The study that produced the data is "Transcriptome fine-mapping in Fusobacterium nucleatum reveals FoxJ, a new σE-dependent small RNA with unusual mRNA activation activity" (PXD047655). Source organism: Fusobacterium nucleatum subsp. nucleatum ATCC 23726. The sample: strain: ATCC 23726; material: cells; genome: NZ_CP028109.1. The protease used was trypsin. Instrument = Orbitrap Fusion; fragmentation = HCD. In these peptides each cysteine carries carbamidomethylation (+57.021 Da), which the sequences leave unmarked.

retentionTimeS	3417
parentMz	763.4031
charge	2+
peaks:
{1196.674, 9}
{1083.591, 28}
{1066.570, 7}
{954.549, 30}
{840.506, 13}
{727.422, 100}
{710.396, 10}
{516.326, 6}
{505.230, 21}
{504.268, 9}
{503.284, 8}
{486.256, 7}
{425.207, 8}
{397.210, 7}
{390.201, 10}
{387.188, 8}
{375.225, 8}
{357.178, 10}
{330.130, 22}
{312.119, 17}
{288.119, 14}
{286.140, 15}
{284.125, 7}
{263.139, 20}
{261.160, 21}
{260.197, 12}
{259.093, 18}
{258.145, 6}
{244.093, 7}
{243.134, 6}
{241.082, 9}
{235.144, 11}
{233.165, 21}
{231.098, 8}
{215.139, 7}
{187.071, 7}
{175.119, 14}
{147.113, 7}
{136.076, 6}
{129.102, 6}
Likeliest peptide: EEAIENIPNNVKR, probability 50%; EEALENIPNNVKR, probability 50%
Observed mass: 1524.792 Da
Annotation for the first candidate: 175.119 y1, 215.139 int(IE-CO), 231.098 a2, 241.082 b2-H2O, 243.134 int(IE), 244.093 int(EN), 259.093 b2, 312.119 b3-H2O, 330.130 b3, 357.178 int(IEN), 425.207 b4-H2O, 516.326 y4, 710.396 y6-NH3, 727.422 y6, 840.506 y7, 954.549 y8, 1066.570 y9-NH3, 1083.591 y9, 1196.674 y10